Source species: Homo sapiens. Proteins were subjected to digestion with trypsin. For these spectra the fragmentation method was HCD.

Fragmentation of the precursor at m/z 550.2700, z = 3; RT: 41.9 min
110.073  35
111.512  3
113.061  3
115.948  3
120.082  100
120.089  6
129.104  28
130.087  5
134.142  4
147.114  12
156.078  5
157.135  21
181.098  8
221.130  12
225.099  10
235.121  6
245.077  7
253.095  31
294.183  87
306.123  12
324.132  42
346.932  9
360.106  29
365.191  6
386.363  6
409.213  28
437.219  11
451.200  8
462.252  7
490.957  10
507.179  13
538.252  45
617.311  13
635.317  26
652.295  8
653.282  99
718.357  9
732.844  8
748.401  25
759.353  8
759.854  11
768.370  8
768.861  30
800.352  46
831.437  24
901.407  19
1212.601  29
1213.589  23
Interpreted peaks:
120.082: imm F
653.282: y5
294.183: y2
800.352: y6
538.252: y4
324.132: int. ADH
110.073: imm H
253.095: int. DH
1212.601: y10
360.106: int. N[Deamidated]ED
129.104: y1-H2O
409.213: y3
635.317: b6
748.401: b7
831.437: b8-H2O
157.135: a2
901.407: y7
617.311: b6-H2O
507.179: int. FN[Deamidated]ED
147.114: y1
437.219: b4
759.854: y13-NH3^2
225.099: int. DH-CO
768.370: y13^2
451.200: y7^2
759.353: y13-H2O^2
732.844: y12^2
245.077: int. N[Deamidated]E
235.121: int. HP
130.087: y1-NH3
Possible identities:
  IADHPTLTFN[Deamidated]EDFK [0.99]
Modified residues: deamidation on N10 | Chemical formula: C75H109N17O25 | Precursor mass error: +6.1 ppm | Explained intensity: 83% | Bonds covered: 11 of 13 | Species: Homo sapiens | Measured neutral mass: 1647.788 Da